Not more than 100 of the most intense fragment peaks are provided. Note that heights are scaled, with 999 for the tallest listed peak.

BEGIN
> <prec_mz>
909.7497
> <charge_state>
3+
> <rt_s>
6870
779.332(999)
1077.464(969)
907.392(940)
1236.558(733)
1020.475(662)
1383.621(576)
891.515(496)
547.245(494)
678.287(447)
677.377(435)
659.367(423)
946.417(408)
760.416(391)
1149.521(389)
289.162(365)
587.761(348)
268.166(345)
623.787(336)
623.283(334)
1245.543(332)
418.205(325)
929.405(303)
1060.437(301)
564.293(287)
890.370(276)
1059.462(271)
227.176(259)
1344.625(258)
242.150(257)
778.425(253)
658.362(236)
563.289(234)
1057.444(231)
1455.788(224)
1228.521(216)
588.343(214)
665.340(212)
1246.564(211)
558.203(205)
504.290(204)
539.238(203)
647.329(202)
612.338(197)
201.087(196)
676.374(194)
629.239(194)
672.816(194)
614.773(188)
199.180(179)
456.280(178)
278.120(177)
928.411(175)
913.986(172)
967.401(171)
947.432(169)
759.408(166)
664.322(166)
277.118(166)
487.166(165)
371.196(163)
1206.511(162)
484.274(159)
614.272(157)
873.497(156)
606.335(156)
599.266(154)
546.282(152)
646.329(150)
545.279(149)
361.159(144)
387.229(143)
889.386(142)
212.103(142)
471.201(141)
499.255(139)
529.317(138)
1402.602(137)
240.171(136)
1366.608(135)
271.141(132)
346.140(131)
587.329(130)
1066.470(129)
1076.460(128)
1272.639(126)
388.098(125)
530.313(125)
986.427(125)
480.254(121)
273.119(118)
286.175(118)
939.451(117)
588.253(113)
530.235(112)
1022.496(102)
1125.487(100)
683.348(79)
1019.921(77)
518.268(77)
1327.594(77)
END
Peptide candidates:
1. QTLHYSSEMPAVFSELQTMEENR | near certain
Mods: none; Bond coverage: 15 of 22; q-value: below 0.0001; From protein: Uncharacterized protein (NEMVEDRAFT_v1g160673, A7RMS6); Protein's organism: Nematostella vectensis
What each peak is: [(289.162, "y_2 +NR"), (418.205, "y_3 +E"), (547.245, "y_4 +E"), (678.287, "y_5 +M"), (779.332, "y_6 +T"), (907.392, "y_7 +Q"), (1020.475, "y_8 +L"), (1149.521, "y_9 +E"), (1236.558, "y_10 +S"), (1383.621, "y_11 +F"), (480.254, "b_4"), (946.417, "b_8"), (1077.464, "b_9 +M"), (539.238, "b_9²⁺"), (587.761, "b_10²⁺ +P"), (1245.543, "b_11 +A"), (623.283, "b_11²⁺"), (1344.625, "b_12 +V"), (672.816, "b_12²⁺"), (889.386, "y_7-H2O"), (890.370, "y_7-NH3"), (1366.608, "y_11-NH3"), (947.432, "y_16-NH3²⁺"), (212.103, "b_2-H2O"), (928.411, "b_8-H2O"), (929.405, "b_8-NH3"), (1059.462, "b_9-H2O"), (1060.437, "b_9-NH3"), (530.235, "b_9-H2O²⁺"), (1228.521, "b_11-NH3"), (614.272, "b_11-H2O²⁺"), (614.773, "b_11-NH3²⁺"), (1327.594, "b_12-NH3"), (242.150, "internal LQ"), (268.166, "internal PAV"), (623.787, "b_11²⁺ 13C")]

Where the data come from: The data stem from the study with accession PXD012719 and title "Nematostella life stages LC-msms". Sampled organism(s): Nematostella vectensis. The study compares proteomes, especially toxin abundances, across life stages of the sea anemone Nematostella vectensis. Unfertilized eggs (4 replicates) were re-run separately from other stages to avoid carry-over of abundant adult toxins, and one adult female sample was re-run for comparability with the earlier dataset. The protein sample was treated with trypsin for digestion. Measured on Q Exactive (HCD).